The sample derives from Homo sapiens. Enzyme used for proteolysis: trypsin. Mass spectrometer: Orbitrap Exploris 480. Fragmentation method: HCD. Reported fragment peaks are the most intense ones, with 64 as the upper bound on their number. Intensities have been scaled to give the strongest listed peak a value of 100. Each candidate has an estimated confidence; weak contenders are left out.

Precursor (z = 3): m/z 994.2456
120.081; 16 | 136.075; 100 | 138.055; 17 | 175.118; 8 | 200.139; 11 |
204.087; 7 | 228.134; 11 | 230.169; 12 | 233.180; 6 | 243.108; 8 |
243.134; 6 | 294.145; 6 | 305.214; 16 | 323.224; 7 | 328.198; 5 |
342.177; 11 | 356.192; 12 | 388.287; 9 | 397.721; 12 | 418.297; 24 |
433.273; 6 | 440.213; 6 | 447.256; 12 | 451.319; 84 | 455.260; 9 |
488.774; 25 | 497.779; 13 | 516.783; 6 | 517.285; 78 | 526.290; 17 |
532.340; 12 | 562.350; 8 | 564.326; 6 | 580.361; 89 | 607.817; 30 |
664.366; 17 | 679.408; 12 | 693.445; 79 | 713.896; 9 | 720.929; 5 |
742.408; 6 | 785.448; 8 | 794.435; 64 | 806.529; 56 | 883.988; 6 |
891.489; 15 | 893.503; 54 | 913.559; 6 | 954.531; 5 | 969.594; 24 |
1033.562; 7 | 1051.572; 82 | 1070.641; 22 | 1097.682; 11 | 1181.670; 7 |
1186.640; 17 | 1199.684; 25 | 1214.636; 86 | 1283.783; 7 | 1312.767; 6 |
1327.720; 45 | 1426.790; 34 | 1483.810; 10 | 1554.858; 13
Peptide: [TMTpro]-IRVENPNSLLEQSVALLNLWVIR
Confidence: 0.90
Mods: a TMTpro tag on the N-terminus | Formula: C129[13C]7H227N35[15N]2O37 | Error: -1.5 ppm | Intensity explained: 7% | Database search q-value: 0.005 | Source protein: Ankyrin-1 (ANK1, P16157) | Position in protein: 1435-1457 | Species: Homo sapiens
Matched peaks: y1 175.118 | tag ion 305.214 | b1 418.297 | b7++ 564.326 | b10++ 720.929 | b11++ 785.448 | b13-H2O++ 883.988 | y7 913.559 | y9 1097.682 | y11 1283.783
Apparently also in the isolation window: [TMTpro]-INFDVTGYIVGANIETYLLEK[TMTpro], 3+, precursor 994.22. Ions: y1 451.319 | b2 532.340 | y2 580.361 | b3 679.408 | y3 693.445 | b4 794.435 | y4 806.529 | b5 893.503 | y5 969.594 | b7 1051.572 | y6 1070.641 | y7 1199.684 | b8 1214.636 | y8 1312.767 | b9 1327.720 | b10 1426.790 | b11 1483.810 | y11 1554.858